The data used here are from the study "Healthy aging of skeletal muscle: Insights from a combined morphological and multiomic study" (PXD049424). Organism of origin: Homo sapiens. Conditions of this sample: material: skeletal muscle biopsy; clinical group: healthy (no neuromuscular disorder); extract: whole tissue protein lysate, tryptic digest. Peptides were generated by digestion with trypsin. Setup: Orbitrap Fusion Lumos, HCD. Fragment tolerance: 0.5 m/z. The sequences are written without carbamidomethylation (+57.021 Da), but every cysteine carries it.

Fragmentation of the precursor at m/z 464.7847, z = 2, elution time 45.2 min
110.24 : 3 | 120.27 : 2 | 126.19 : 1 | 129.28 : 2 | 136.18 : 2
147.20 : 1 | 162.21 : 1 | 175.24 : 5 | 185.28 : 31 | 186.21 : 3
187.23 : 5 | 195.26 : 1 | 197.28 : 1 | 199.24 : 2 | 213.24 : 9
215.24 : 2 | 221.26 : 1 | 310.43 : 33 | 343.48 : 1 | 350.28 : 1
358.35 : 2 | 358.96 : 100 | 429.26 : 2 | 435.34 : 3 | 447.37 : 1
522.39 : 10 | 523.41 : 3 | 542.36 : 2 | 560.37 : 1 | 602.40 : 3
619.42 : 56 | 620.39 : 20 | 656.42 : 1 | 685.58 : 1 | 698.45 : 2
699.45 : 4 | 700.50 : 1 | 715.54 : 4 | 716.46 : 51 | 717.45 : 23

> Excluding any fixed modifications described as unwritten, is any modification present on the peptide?
No, nothing to report.

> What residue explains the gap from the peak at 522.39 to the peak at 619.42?
The gap equals 97.03 and corresponds to proline (P), which has a residue mass of 97.05.

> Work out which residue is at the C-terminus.
Arginine, R.

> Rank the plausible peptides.
IVPPSFIR (prob. 99%)

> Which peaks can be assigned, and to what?
175.24 = y1, 185.28 = a2, 213.24 = b2, 310.43 = y5(2+) or b3, 358.96 = y6(2+), 435.34 = y3, 522.39 = y4, 523.41 = y4+i, 602.40 = y5-NH3, 619.42 = y5, 620.39 = y5+i, 699.45 = y6-NH3, 700.50 = y6-NH3+i, 716.46 = y6, 717.45 = y6+i

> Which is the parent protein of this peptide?
Titin (TTN, Q8WZ42), residues 7665 to 7672.

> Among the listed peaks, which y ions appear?
y1, y3, y4, y5 and y6.

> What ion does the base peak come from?
The annotation at m/z 358.96 is y6(2+), which stands for the last 6 residues (PPSFIR), charge 2+.

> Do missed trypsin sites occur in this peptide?
None were missed.